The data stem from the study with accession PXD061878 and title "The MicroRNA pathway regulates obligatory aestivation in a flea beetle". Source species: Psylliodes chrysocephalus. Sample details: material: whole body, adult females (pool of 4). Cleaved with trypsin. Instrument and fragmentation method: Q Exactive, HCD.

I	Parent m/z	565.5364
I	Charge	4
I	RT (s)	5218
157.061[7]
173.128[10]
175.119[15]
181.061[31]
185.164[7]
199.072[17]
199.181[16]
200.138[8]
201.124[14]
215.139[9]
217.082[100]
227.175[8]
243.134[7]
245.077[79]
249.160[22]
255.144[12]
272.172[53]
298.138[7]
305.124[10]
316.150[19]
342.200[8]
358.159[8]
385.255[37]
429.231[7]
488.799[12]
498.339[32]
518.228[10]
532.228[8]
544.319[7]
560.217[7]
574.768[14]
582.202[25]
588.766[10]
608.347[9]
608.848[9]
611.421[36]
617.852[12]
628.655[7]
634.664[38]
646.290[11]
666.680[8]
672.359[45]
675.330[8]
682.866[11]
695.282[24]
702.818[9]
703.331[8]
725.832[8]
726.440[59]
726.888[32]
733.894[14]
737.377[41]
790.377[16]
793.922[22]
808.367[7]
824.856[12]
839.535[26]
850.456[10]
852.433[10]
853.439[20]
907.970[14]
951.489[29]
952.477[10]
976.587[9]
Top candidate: DEISDLLSMEQHIDLIIPR with a sodium ion in place of a proton (+21.982 Da); the site is not settled (confidence 90%)
Species: Psylliodes chrysocephalus
Measured neutral mass: 2258.116 Da
Peak identities:
internal IS-CO: 173.13
y1: 175.12
internal LL-CO: 199.18
internal IS: 201.12
internal EI-CO: 215.14
a2: 217.08
internal LL: 227.18
internal EI: 243.13
b2: 245.08
y2-NH3: 255.14
y2: 272.17
internal ISD-H2O: 298.14
internal ISD: 316.15
internal DLL: 342.20
b3: 358.16
y3: 385.26
internal ISDL: 429.23
y8(2+): 488.80
y4: 498.34
y9-NH3(2+): 544.32
b5: 560.22
y5: 611.42
y16(3+): 634.66
y17(3+): 672.36
y6: 726.44
y12(2+): 737.38
y13(2+): 793.92
b14(2+): 824.86
y7: 839.54
y14(2+): 850.46
y15(2+): 907.97
y16(2+): 951.49
y8: 976.59